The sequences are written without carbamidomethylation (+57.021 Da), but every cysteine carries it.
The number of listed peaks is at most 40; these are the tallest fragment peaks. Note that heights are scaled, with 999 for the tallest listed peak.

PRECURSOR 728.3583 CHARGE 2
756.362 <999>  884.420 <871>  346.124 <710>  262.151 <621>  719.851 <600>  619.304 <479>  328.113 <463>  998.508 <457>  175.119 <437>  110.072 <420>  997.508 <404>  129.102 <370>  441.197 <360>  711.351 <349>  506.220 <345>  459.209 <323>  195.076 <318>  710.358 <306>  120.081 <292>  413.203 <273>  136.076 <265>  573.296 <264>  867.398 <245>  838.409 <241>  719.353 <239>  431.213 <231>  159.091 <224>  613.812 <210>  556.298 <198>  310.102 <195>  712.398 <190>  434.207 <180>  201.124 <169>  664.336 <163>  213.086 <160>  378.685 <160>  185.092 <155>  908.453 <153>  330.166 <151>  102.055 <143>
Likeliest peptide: ETDLLQHLS[Formyl]ESR
Estimated probability: 0.80
Also possible: ETDLLQHLSES[Formyl]R (prob. 0.05)
Species: Mus musculus
Precursor neutral mass: 1454.702 Da
Matched peaks for the first candidate: 102.055 (a1) | 110.072 (immonium H) | 175.119 (y1) | 213.086 (b2-H2O) | 262.151 (y2) | 328.113 (b3-H2O) | 330.166 (int TDL) | 346.124 (b3) | 378.685 (y6(2+)) | 431.213 (a4) | 441.197 (b4-H2O) | 459.209 (b4) | 506.220 (y4) | 619.304 (y5) | 719.353 (parent-H2O(2+)) | 756.362 (y6) | 867.398 (y7-NH3) | 884.420 (y7) | 997.508 (y8) | 998.508 (y8 iso1)

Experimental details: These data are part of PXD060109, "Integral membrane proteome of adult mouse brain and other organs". The specimen is from Mus musculus. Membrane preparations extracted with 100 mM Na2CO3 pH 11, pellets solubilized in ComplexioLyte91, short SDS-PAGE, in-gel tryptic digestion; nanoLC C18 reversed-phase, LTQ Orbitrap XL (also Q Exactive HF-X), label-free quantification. Conditions of this sample: genotype: wild type; material: heart; extract: integral membrane fraction (carbonate-extracted); time: adult. The digesting enzyme was trypsin.